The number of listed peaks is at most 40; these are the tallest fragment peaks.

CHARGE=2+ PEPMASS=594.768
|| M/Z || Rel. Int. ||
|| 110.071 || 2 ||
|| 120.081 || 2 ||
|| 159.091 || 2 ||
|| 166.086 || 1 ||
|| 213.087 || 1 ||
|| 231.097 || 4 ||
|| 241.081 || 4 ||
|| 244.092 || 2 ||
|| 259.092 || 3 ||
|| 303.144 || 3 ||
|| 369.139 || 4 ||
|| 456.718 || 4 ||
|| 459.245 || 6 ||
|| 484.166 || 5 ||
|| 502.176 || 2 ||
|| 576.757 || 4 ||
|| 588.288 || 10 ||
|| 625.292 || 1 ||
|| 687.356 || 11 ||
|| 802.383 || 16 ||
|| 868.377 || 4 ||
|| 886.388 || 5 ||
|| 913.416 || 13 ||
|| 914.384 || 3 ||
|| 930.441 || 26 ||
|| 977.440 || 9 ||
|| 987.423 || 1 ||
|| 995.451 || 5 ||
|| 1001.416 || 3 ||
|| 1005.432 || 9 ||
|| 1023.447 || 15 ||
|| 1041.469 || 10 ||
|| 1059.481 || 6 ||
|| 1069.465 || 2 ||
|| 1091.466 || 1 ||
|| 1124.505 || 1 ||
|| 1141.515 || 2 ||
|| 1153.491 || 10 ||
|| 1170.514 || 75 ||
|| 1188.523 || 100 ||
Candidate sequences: {"EEQDVERHF": "99%"}
Chemical formula: C50H73N15O19 | Backbone bonds with an ion: 8 of 8 | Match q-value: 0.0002 | Source protein: DNA repair and recombination protein RAD54-like (RAD54L, Q92698) | Neutral mass: 1187.521 Da
Fragment matches:
ion	m/z
imm(H)	110.07
imm(F)	120.08
y1	166.09
a2	231.10
b2-H2O	241.08
internal QD	244.09
b2	259.09
y2	303.14
b3-H2O	369.14
y7-H2O 2+	456.72
y3	459.25
b4-H2O	484.17
b4	502.18
y4	588.29
y5	687.36
y6	802.38
b7-H2O	868.38
b7	886.39
y7-NH3	913.42
y7	930.44
a8	995.45
b8-H2O	1005.43
b8	1023.45
y8-H2O	1041.47
y8	1059.48
p	1188.52

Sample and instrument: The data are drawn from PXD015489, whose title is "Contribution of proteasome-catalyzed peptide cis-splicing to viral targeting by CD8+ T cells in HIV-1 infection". The sample was sourced from Homo sapiens. Sample details: strain: C8166; material: T cell line cells; treatment: HIV-1 IIIB infection; extract: HLA class I-bound peptides (W6/32 immunoprecipitation). The workflow contained no protease digestion step. Spectra were acquired on Orbitrap Fusion Lumos.